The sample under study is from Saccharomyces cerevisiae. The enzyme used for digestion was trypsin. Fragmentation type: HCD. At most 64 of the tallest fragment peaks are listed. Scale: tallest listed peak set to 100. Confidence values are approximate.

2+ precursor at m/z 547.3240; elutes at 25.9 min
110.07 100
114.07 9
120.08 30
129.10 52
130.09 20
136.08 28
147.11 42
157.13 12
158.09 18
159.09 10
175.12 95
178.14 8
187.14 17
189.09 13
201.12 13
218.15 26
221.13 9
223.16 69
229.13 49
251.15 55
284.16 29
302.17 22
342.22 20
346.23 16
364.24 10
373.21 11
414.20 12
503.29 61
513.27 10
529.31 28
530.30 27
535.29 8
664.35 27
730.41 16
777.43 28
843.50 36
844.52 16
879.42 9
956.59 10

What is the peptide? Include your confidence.
HLIGGADLVAK (confidence 99%)

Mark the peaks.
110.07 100 imm H
114.07 9 unknown
120.08 30 unknown
129.10 52 y1-H2O
130.09 20 y1-NH3
136.08 28 unknown
147.11 42 y1
157.13 12 unknown
158.09 18 unknown
159.09 10 unknown
175.12 95 unknown
178.14 8 unknown
187.14 17 unknown
189.09 13 unknown
201.12 13 y2-NH3
218.15 26 y2
221.13 9 unknown
223.16 69 a2
229.13 49 unknown
251.15 55 b2
284.16 29 unknown
302.17 22 unknown
342.22 20 unknown
346.23 16 b3-H2O
364.24 10 b3
373.21 11 unknown
414.20 12 unknown
503.29 61 unknown
513.27 10 unknown
529.31 28 unknown
530.30 27 unknown
535.29 8 unknown
664.35 27 b7
730.41 16 y8
777.43 28 b8
843.50 36 y9
844.52 16 unknown
879.42 9 unknown
956.59 10 y10

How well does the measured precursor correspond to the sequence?
By calculation the m/z is 547.3218, which means an error of +3.9 ppm.

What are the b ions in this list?
b2, b3, b7 and b8.

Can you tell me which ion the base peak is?
m/z: 110.07 | Ion: imm H | Description: the immonium ion of histidine